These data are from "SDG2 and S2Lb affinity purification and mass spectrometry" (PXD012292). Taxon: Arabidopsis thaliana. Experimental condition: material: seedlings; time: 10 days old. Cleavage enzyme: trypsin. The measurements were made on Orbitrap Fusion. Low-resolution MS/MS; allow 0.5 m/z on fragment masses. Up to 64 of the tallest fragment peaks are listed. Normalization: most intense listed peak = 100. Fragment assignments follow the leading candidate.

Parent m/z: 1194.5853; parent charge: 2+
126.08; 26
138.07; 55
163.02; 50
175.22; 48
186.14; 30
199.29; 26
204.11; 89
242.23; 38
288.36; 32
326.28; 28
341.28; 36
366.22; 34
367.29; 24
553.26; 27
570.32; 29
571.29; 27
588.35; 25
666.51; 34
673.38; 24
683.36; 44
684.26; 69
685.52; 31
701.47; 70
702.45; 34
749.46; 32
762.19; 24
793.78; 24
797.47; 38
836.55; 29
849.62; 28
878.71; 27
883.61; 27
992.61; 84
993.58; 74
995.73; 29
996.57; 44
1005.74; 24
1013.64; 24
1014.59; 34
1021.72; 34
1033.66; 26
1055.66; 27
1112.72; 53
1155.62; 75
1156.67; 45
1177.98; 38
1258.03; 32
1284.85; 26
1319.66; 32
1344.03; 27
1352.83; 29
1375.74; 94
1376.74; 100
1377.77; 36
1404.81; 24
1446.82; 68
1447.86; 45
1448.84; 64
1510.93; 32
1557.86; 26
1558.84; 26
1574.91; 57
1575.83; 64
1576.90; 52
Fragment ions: 1376.74 -> y11 M+1, 1375.74 -> y11, 992.61 -> y8, 1155.62 -> y9, 701.47 -> b7, 1446.82 -> y12, 1575.83 -> y13 M+1, 1574.91 -> y13, 175.22 -> y1, 1447.86 -> y12 M+1, 1156.67 -> y9 M+1, 683.36 -> b7-H2O, 797.47 -> b8-NH3, 242.23 -> b3-H2O, 341.28 -> b4-H2O, 702.45 -> b7 M+1, 288.36 -> y2, 749.46 -> y6, 995.73 -> b10-H2O, 570.32 -> b6-H2O, 1557.86 -> y13-NH3, 1558.84 -> y13-NH3 M+1, 588.35 -> b6, 1013.64 -> b10, 673.38 -> a7
ID: SATVDNLIQAGYYGWSNLM(ox)LR - confident, 99%
Theoretical neutral mass: 2387.1580 Da; Precursor error: -0.8 ppm; Bond coverage: 10 of 20; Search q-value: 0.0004; Protein match: (thale cress) hypothetical protein (AXX17_At1g03340, A0A178WEF3); Position in protein: 193-213; Protein's organism: Arabidopsis thaliana; Neutral mass: 2387.156 Da